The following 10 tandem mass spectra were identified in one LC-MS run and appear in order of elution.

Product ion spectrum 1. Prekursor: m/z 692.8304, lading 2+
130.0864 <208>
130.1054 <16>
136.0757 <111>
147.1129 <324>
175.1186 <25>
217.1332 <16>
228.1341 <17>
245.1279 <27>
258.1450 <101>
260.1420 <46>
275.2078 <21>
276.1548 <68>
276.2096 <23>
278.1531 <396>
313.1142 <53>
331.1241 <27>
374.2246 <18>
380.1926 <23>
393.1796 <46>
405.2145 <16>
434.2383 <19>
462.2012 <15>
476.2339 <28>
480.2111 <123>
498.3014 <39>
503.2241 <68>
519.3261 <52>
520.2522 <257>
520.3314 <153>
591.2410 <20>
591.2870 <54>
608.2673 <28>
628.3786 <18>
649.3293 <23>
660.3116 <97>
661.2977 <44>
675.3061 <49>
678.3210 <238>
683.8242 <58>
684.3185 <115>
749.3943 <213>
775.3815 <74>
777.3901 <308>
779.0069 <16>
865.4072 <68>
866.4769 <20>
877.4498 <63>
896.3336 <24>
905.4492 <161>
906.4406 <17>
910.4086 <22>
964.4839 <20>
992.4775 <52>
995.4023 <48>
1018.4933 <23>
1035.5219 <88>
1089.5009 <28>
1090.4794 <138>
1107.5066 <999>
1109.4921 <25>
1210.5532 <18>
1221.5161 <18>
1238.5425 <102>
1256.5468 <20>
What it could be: {"RFTDASVQSDMK": "confident"}
Protein match: Heat shock cognate 70 kDa protein (KK1_021817, A0A151TME6); Observed mass: 1383.646 Da
Explained peaks:
y1-NH3: 130.0864
y1: 147.1129
internal VQ: 228.1341
internal ASV: 258.1450
y2-H2O: 260.1420
y2: 278.1531
internal QSD-H2O: 313.1142
internal QSD: 331.1241
b7-H2O 2+: 380.1926
y3: 393.1796
y4-H2O: 462.2012
y4: 480.2111
b4-NH3: 503.2241
b4: 520.2522
y5-NH3: 591.2410
b5: 591.2870
y5: 608.2673
b6-H2O: 660.3116
b6-NH3: 661.2977
b6: 678.3210
precursor-H2O 2+: 683.8242
precursor-NH3 2+: 684.3185
a7: 749.3943
b7: 777.3901
y8: 865.4072
a8: 877.4498
b8: 905.4492
a9: 964.4839
b9: 992.4775
b10-H2O: 1089.5009
b10-NH3: 1090.4794
b10: 1107.5066
a11: 1210.5532
b11-NH3: 1221.5161
b11: 1238.5425

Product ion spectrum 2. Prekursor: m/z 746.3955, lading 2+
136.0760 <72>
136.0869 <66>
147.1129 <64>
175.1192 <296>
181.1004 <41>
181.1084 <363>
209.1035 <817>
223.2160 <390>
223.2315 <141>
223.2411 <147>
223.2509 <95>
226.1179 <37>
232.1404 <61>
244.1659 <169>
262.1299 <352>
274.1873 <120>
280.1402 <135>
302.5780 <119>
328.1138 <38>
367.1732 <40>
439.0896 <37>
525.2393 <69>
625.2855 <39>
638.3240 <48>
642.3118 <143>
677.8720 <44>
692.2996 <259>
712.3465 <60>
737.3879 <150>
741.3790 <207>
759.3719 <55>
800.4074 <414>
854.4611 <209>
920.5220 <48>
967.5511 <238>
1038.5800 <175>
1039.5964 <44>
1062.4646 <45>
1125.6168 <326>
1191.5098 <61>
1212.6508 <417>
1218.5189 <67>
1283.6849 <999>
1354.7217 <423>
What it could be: {"HAASSAILVSGWHR": "confident"}
Protein match: Alliin lyase (KK1_002584, A0A151SND2); Observed mass: 1490.776 Da
Explained peaks:
y1: 175.1192
a2: 181.1084
b2: 209.1035
b3-H2O: 262.1299
b3: 280.1402
b4: 367.1732
b6: 525.2393
y5-NH3: 625.2855
b7: 638.3240
y5: 642.3118
y13 2+: 677.8720
precursor-H2O 2+: 737.3879
y6: 741.3790
y7: 854.4611
y8: 967.5511
y9: 1038.5800
y10: 1125.6168
y11: 1212.6508
y12: 1283.6849
y13: 1354.7217

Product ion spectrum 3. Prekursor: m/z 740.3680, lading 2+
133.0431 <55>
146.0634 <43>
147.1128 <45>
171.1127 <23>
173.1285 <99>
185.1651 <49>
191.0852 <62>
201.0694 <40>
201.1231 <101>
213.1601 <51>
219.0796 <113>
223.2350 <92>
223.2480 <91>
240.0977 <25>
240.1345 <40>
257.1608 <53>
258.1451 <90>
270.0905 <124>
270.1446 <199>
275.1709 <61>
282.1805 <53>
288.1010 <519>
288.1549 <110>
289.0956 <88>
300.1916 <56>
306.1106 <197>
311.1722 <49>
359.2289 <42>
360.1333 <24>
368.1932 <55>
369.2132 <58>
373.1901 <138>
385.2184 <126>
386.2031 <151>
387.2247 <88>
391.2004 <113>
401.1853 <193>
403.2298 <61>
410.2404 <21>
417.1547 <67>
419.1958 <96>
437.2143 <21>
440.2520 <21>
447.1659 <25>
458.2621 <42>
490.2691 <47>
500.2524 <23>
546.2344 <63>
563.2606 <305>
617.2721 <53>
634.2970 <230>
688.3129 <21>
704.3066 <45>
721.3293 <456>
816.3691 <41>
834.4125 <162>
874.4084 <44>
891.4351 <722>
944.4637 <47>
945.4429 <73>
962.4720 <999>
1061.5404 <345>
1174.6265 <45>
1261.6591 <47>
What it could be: {"MSSLVAGLSAC[Carbamidomethyl]QQK": "confident"}
Protein match: Uncharacterized protein (KK1_010387, A0A151TVQ5); Observed mass: 1478.721 Da
Explained peaks:
C(cam) immonium: 133.0431
y1: 147.1128
internal VA: 171.1127
internal SL-CO: 173.1285
internal LV-CO: 185.1651
a2: 191.0852
b2-H2O: 201.0694
internal SL: 201.1231
internal LV: 213.1601
b2: 219.0796
y2-H2O: 257.1608
y2-NH3: 258.1451
internal SSL-H2O: 270.1446
y2: 275.1709
internal SLV-H2O: 282.1805
b3-H2O: 288.1010
internal SSL: 288.1549
internal C[Carbamidomethyl]Q: 289.0956
internal SLV: 300.1916
b3: 306.1106
internal AC[Carbamidomethyl]Q: 360.1333
y3-H2O: 385.2184
y3-NH3: 386.2031
internal SSLV: 387.2247
a4: 391.2004
b4-H2O: 401.1853
y3: 403.2298
internal C[Carbamidomethyl]QQ: 417.1547
b4: 419.1958
y8-H2O 2+: 437.2143
internal SAC[Carbamidomethyl]Q: 447.1659
b5-H2O: 500.2524
y4-NH3: 546.2344
y4: 563.2606
y5-NH3: 617.2721
y5: 634.2970
y6-NH3: 704.3066
y6: 721.3293
y7: 834.4125
y8-NH3: 874.4084
y8: 891.4351
y9-H2O: 944.4637
y9-NH3: 945.4429
y9: 962.4720
y10: 1061.5404
y11: 1174.6265
y12: 1261.6591

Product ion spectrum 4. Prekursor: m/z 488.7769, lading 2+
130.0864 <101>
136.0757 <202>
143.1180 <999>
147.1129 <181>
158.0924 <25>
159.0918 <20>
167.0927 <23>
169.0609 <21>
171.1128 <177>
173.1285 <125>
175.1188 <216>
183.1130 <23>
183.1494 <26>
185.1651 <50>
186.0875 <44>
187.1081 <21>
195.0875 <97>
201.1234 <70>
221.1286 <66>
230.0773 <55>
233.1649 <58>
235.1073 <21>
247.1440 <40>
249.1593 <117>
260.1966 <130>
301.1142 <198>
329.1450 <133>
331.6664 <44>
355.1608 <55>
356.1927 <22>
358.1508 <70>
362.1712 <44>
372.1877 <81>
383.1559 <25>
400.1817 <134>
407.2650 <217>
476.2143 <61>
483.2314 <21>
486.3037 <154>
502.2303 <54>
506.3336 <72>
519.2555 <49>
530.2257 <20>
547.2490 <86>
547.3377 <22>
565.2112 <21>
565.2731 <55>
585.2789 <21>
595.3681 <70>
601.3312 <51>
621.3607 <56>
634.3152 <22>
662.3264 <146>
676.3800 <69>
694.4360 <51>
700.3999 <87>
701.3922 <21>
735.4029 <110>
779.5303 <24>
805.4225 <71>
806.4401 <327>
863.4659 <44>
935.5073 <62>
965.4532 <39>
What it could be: {"GIANDVFIK": "confident"}
Protein match: alpha-D-xyloside xylohydrolase (KK1_046894, A0A151QQ78); Observed mass: 975.539 Da
Explained peaks:
y1-NH3: 130.0864
a2: 143.1180
y1: 147.1129
internal AN-CO: 158.0924
b2: 171.1128
internal AN: 186.0875
internal ND: 230.0773
internal VF: 247.1440
y2: 260.1966
internal AND: 301.1142
internal NDV: 329.1450
b4: 356.1927
internal DVF: 362.1712
internal ANDV: 400.1817
y3: 407.2650
internal NDVF: 476.2143
y4: 506.3336
y5: 621.3607
y6: 735.4029
y7: 806.4401

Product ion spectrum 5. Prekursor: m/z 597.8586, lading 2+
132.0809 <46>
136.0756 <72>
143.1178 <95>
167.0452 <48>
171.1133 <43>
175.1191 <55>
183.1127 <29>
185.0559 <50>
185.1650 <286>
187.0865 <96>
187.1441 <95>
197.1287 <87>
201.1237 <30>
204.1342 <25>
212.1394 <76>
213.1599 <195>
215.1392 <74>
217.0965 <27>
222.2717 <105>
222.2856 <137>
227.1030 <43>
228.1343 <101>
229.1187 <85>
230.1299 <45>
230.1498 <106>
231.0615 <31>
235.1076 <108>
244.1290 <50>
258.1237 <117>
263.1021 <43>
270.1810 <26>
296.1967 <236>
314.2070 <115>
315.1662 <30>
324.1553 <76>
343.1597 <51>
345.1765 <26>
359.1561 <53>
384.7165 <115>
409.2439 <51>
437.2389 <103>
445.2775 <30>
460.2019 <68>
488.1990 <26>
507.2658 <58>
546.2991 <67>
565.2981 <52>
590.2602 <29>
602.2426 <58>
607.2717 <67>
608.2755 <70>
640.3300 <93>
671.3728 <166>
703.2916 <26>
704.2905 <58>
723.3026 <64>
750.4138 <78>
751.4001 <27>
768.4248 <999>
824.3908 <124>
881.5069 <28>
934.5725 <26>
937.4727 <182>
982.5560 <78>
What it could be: {"VITLPPEIQGK": "confident"}
Observed mass: 1193.703 Da
Explained peaks:
a2: 185.1650
internal IT-CO: 187.1441
internal IT-H2O: 197.1287
y2: 204.1342
b2: 213.1599
internal IT: 215.1392
internal PE: 227.1030
b3-H2O: 296.1967
b3: 314.2070
y3-NH3: 315.1662
internal PPE: 324.1553
y7 2+: 384.7165
internal TLPP: 409.2439
internal LPPE: 437.2389
y4: 445.2775
internal PPEIQ: 565.2981
y6: 671.3728
y7-H2O: 750.4138
y7-NH3: 751.4001
y7: 768.4248
y8: 881.5069
y9: 982.5560

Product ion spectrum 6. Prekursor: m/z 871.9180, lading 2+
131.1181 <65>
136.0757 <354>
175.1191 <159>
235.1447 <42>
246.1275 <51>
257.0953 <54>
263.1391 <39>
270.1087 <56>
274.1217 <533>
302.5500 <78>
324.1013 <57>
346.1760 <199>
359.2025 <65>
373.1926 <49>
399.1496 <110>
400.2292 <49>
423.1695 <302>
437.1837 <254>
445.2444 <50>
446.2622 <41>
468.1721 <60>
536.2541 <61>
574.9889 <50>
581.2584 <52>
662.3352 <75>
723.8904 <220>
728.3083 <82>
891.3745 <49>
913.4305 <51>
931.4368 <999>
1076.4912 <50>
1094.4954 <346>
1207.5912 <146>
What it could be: {"IC[Carbamidomethyl]YVLYPGDESIEGK": "confident"}
Protein match: Alpha-1,4 glucan phosphorylase (KK1_020666, A0A151UAS4); Observed mass: 1741.821 Da
Explained peaks:
Y immonium: 136.0757
internal YV-CO: 235.1447
a2: 246.1275
internal YV: 263.1391
internal PGD: 270.1087
b2: 274.1217
internal C[Carbamidomethyl]Y: 324.1013
internal PGDE: 399.1496
internal C[Carbamidomethyl]YV: 423.1695
b3: 437.1837
y4: 446.2622
b4: 536.2541
y6: 662.3352
y9-H2O: 913.4305
y9: 931.4368
y10-H2O: 1076.4912
y10: 1094.4954
y11: 1207.5912

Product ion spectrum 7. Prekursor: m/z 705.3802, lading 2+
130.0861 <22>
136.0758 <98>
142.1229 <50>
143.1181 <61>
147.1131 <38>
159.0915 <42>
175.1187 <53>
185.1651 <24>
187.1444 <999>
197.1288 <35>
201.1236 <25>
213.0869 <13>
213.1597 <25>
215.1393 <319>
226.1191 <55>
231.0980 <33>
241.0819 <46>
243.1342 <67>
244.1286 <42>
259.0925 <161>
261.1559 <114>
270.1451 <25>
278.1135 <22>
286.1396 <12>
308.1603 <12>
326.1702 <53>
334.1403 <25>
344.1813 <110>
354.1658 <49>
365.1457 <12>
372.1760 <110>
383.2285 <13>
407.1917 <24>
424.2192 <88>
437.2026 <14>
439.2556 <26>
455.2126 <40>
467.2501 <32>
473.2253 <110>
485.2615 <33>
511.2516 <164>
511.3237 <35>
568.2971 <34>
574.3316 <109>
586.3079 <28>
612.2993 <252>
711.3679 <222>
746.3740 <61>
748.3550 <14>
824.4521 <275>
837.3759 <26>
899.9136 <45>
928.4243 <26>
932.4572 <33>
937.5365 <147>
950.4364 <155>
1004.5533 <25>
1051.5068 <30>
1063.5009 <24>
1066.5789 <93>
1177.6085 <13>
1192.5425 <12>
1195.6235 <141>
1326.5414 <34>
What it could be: {"TLEEIIVTSYNK": "confident"}
Protein match: Superoxide dismutase (KK1_023133, A0A151T157); Observed mass: 1408.746 Da
Explained peaks:
y1-NH3: 130.0861
Y immonium: 136.0758
y1: 147.1131
internal IV-CO: 185.1651
a2: 187.1444
b2-H2O: 197.1288
internal VT: 201.1236
internal IV: 213.1597
b2: 215.1393
internal EE-CO: 231.0980
internal EE-H2O: 241.0819
internal LE: 243.1342
y2-NH3: 244.1286
internal EE: 259.0925
y2: 261.1559
internal YN: 278.1135
b3-H2O: 326.1702
b3: 344.1813
internal LEE-H2O: 354.1658
internal SYN: 365.1457
internal LEE: 372.1760
y3-NH3: 407.1917
y3: 424.2192
b4-H2O: 455.2126
b4: 473.2253
internal LEEI: 485.2615
y4: 511.2516
b5-H2O: 568.2971
b5: 586.3079
y5: 612.2993
y6: 711.3679
y7: 824.4521
y8: 937.5365
y9: 1066.5789
y10-H2O: 1177.6085
y10: 1195.6235

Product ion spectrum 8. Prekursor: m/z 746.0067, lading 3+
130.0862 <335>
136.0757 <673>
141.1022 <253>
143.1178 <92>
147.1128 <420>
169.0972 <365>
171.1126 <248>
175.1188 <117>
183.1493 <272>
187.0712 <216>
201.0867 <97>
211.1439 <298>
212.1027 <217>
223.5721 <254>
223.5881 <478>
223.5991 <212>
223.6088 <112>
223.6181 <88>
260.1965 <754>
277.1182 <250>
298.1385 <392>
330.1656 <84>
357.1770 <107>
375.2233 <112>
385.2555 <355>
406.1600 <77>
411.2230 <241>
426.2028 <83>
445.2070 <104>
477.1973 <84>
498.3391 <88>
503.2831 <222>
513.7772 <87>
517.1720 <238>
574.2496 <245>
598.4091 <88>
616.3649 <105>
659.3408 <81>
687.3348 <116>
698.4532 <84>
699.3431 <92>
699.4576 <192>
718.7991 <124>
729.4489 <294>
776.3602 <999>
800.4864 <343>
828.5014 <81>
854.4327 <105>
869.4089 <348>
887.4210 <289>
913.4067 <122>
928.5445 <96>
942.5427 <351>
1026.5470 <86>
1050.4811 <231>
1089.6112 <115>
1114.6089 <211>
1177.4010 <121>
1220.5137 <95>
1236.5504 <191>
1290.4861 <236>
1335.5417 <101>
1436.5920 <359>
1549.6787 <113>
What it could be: {"LPAEFEITDFC[Carbamidomethyl]HPC[Carbamidomethyl]GSDLK": "confident"}
Protein match: beta-galactosidase (KK1_029234, A0A151S2J1); Observed mass: 2234.998 Da
Explained peaks:
y1-NH3: 130.0862
y1: 147.1128
a2: 183.1493
b2: 211.1439
y2: 260.1965
internal PAE: 298.1385
internal ITD: 330.1656
y3: 375.2233
internal EFE: 406.1600
b4: 411.2230
internal PAEF: 445.2070
internal AEFE: 477.1973
internal PC[Carbamidomethyl]GSD: 517.1720
internal PAEFE: 574.2496
a6: 659.3408
b6: 687.3348
y12 2+: 718.7991
y7: 776.3602
y10: 1220.5137
y11: 1335.5417
y12: 1436.5920
y13: 1549.6787

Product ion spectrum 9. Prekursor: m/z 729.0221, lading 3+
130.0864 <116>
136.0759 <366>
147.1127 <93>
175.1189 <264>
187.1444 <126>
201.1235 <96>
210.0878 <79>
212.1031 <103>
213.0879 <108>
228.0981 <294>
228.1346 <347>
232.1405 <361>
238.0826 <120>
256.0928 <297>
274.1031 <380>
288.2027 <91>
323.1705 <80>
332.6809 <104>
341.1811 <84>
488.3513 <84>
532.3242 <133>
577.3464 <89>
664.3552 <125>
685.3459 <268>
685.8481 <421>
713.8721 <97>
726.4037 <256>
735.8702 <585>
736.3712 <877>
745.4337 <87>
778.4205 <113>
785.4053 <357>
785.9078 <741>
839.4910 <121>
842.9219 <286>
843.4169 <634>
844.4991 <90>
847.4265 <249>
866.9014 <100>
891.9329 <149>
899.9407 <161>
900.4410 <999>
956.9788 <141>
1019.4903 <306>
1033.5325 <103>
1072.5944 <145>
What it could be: {"DGTLNDVTGLYSGLDRFEGR": "fairly confident"}
Protein match: valine--tRNA ligase (KK1_014623, A0A151SWL9); Observed mass: 2184.044 Da
Explained peaks:
Y immonium: 136.0759
y1: 175.1189
y2: 232.1405
b3-H2O: 256.0928
b3: 274.1031
y5 2+: 332.6809
y5: 664.3552
y12 2+: 685.3459
y12 2+ iso1: 685.8481
y13 2+: 735.8702
y13 2+ iso1: 736.3712
y14 2+: 785.4053
y15 2+: 842.9219
y16 2+: 899.9407
y9-NH3: 1019.4903

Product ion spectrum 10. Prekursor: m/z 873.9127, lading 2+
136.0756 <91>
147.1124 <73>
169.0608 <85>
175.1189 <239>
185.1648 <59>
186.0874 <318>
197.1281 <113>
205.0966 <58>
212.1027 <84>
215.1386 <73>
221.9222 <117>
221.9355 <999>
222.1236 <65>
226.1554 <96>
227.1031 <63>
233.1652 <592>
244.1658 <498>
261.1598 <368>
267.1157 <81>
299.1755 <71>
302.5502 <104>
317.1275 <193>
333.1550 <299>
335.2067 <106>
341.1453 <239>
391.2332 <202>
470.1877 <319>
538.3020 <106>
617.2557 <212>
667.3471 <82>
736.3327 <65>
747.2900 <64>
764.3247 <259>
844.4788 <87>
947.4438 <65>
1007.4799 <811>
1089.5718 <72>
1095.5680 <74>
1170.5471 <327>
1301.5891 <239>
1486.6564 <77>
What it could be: {"LFGQMYPNEEFFPK": "confident"}
Protein match: Rab escort protein 1 (KK1_012868, A0A151THN4); Observed mass: 1745.811 Da
Explained peaks:
Y immonium: 136.0756
y1: 147.1124
internal GQ: 186.0874
internal FG: 205.0966
internal PN: 212.1027
y2-H2O: 226.1554
a2: 233.1652
y2: 244.1658
b2: 261.1598
internal GQM: 317.1275
internal FGQ: 333.1550
internal PNE: 341.1453
y3: 391.2332
internal PNEE: 470.1877
y4: 538.3020
internal PNEEF: 617.2557
y5: 667.3471
internal PNEEFF: 764.3247
y8: 1007.4799
y9: 1170.5471
y10: 1301.5891
y12: 1486.6564

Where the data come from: Organism(s): Cajanus cajan. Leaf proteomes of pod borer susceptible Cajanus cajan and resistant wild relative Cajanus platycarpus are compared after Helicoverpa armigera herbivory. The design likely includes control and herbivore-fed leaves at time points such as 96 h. Sample details: material: leaf. Protease: trypsin. The spectra were recorded on Q Exactive HF.